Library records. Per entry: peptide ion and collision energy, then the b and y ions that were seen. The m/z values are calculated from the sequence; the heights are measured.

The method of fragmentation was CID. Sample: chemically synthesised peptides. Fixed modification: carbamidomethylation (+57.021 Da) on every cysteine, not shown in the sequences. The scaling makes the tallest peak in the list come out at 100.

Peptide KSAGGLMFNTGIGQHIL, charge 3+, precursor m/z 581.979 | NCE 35
m/z=245.186; I=4; ion=y2
m/z=284.166; I=2; ion=y5++
m/z=287.171; I=2; ion=b3
m/z=323.173; I=2; ion=b7++
m/z=340.708; I=6; ion=y6++
m/z=344.193; I=1; ion=b4
m/z=369.219; I=9; ion=y7++
m/z=382.245; I=15; ion=y3
m/z=396.707; I=2; ion=b8++
m/z=401.214; I=3; ion=b5
m/z=419.743; I=9; ion=y8++
m/z=453.729; I=5; ion=b9++
m/z=476.764; I=5; ion=y9++
m/z=504.253; I=24; ion=b10++
m/z=510.303; I=14; ion=y4
m/z=514.298; I=11; ion=b6
m/z=532.763; I=58; ion=b11++
m/z=550.298; I=9; ion=y10++
m/z=567.325; I=100; ion=y5
m/z=589.305; I=12; ion=b12++
m/z=615.819; I=2; ion=y11++
m/z=617.816; I=14; ion=b13++
m/z=645.339; I=13; ion=b7
m/z=672.361; I=5; ion=y12++
m/z=680.409; I=18; ion=y6
m/z=681.845; I=17; ion=b14++
m/z=700.871; I=2; ion=y13++
m/z=729.382; I=3; ion=y14++
m/z=737.430; I=25; ion=y7
m/z=750.375; I=32; ion=b15++
m/z=764.901; I=2; ion=y15++
m/z=792.407; I=10; ion=b8
m/z=806.917; I=82; ion=b16++
m/z=808.417; I=23; ion=y16++
m/z=838.478; I=13; ion=y8
m/z=906.450; I=9; ion=b9
m/z=952.521; I=2; ion=y9
m/z=1007.498; I=4; ion=b10
m/z=1064.519; I=6; ion=b11

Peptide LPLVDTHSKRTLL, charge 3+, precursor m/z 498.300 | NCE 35
m/z=211.144; I=11; ion=b2
m/z=423.297; I=4; ion=b4
m/z=432.235; I=7; ion=b8++
m/z=478.288; I=50; ion=y8++
m/z=535.801; I=14; ion=y9++
m/z=538.324; I=18; ion=b5
m/z=585.336; I=46; ion=y10++
m/z=624.857; I=4; ion=b11++
m/z=641.878; I=79; ion=y11++
m/z=681.399; I=14; ion=b12++
m/z=690.404; I=100; ion=y12++

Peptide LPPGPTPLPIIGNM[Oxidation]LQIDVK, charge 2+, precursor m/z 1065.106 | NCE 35
m/z=361.208; I=2; ion=y3
m/z=474.292; I=2; ion=y4
m/z=563.319; I=5; ion=b6
m/z=602.351; I=2; ion=y5
m/z=660.372; I=2; ion=b7
m/z=715.435; I=2; ion=y6
m/z=773.456; I=15; ion=b8
m/z=783.950; I=2; ion=y14++
m/z=862.470; I=2; ion=y7
m/z=870.508; I=2; ion=b9
m/z=883.000; I=2; ion=y16++
m/z=911.511; I=2; ion=y17++
m/z=960.037; I=47; ion=y18++
m/z=976.513; I=21; ion=y8
m/z=983.592; I=9; ion=b10
m/z=1008.564; I=64; ion=y19++
m/z=1033.535; I=100; ion=y9
m/z=1096.677; I=14; ion=b11
m/z=1146.619; I=4; ion=y10
m/z=1153.698; I=2; ion=b12
m/z=1267.741; I=2; ion=b13
m/z=1356.755; I=16; ion=y12
m/z=1414.776; I=3; ion=b14
m/z=1469.840; I=3; ion=y13
m/z=1527.860; I=3; ion=b15
m/z=1566.892; I=7; ion=y14
m/z=1655.919; I=3; ion=b16
m/z=1764.993; I=2; ion=y16
m/z=1769.003; I=3; ion=b17
m/z=1822.014; I=2; ion=y17
m/z=1884.030; I=7; ion=b18
m/z=1919.067; I=13; ion=y18
m/z=1983.098; I=1; ion=b19

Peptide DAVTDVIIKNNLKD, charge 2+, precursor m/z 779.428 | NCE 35
m/z=262.140; I=16; ion=y2
m/z=286.140; I=16; ion=b3
m/z=375.224; I=5; ion=y3
m/z=387.187; I=14; ion=b4
m/z=422.748; I=1; ion=y7++
m/z=479.290; I=2; ion=y8++
m/z=489.267; I=8; ion=y4
m/z=502.214; I=25; ion=b5
m/z=528.824; I=16; ion=y9++
m/z=535.298; I=1; ion=b10++
m/z=586.338; I=17; ion=y10++
m/z=592.320; I=11; ion=b11++
m/z=601.283; I=51; ion=b6
m/z=603.310; I=45; ion=y5
m/z=636.862; I=70; ion=y11++
m/z=648.862; I=13; ion=b12++
m/z=686.396; I=39; ion=y12++
m/z=712.909; I=25; ion=b13++
m/z=714.367; I=70; ion=b7
m/z=721.914; I=71; ion=y13++
m/z=731.405; I=94; ion=y6
m/z=827.451; I=48; ion=b8
m/z=844.489; I=97; ion=y7
m/z=955.546; I=3; ion=b9
m/z=957.573; I=100; ion=y8
m/z=1056.641; I=44; ion=y9
m/z=1069.589; I=8; ion=b10
m/z=1171.668; I=29; ion=y10
m/z=1183.632; I=19; ion=b11
m/z=1272.716; I=33; ion=y11
m/z=1296.716; I=56; ion=b12
m/z=1371.784; I=1; ion=y12